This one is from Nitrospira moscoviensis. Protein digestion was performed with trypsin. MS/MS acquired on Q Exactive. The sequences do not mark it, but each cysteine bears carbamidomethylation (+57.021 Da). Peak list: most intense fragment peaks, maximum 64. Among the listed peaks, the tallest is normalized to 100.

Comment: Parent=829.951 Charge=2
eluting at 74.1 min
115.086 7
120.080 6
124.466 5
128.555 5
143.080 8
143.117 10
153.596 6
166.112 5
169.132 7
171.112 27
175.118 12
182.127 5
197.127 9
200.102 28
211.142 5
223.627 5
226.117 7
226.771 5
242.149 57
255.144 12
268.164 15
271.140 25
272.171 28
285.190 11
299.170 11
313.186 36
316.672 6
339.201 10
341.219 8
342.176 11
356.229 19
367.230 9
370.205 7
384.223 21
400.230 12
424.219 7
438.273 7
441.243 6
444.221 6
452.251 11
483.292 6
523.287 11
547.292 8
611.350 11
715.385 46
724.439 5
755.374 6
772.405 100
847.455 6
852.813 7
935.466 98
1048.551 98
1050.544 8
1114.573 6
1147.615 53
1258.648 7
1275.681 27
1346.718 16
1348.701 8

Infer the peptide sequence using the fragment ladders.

A precursor at m/z 829.951 with charge 2+ means a neutral mass of 1657.887 Da.

y series, reading in from the C-terminus, initial value water plus a proton (19.018):
y1 175.118: +156.100 = R
y2 272.171: +97.053 = P
y3 400.230: +128.059 = Q
y4 547.292: +147.062 = F
y6 715.385: +168.093 = a gap that could be A + P
y7 772.405: +57.020 = G
y8 935.466: +163.061 = Y
y9 1048.551: +113.085 = L/I
y10 1147.615: +99.064 = V
y11 1275.681: +128.066 = Q
y12 1346.718: +71.037 = A
Spacing between the final y ion and MH+: 312.18 = residues not identified by this step

Reading the b ions from the N-terminus, with a proton (1.007) as the start:
b2 171.112: +170.105 = a gap that could be A + V, or G + L/I
b3 242.149: +71.037 = A
b4 313.186: +71.037 = A
b5 384.223: +71.037 = A
b7 611.350: +227.127 = a gap that could be A + R, or L/I + N, or Q + V
b8 724.439: +113.089 = L/I

Combined: [170.105 Da]AAAQVLYG[168.093 Da]FQPR. These steps give only the mass of each gap. Any L could be I.

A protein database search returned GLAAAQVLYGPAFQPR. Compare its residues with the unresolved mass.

Gap 170.105 -> GL (170.106)
Gap 168.093 -> PA (168.090)
Peptide mass: 1657.894 Da (calculated).

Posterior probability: 99%
Fragment assignments:
772.41  y7
1048.55  y9
935.47  y8
242.15  b3
1147.62  y10
715.39  y6
313.19  b4
200.10  internal AQ
272.17  y2
171.11  b2
1275.68  y11
271.14  internal AAQ
384.22  b5
356.23  a5
1346.72  y12
255.14  y2-NH3
400.23  y3
175.12  y1
611.35  b7
299.17  internal AQV
342.18  internal AAAQ
285.19  a4
143.12  a2
547.29  y4
341.22  internal QVL
143.08  internal AA
226.12  internal QP
1258.65  y11-NH3
370.21  internal AAQV
115.09  internal AA-CO
120.08  Imm-F
755.37  y7-NH3
444.22  internal PAFQ
724.44  b8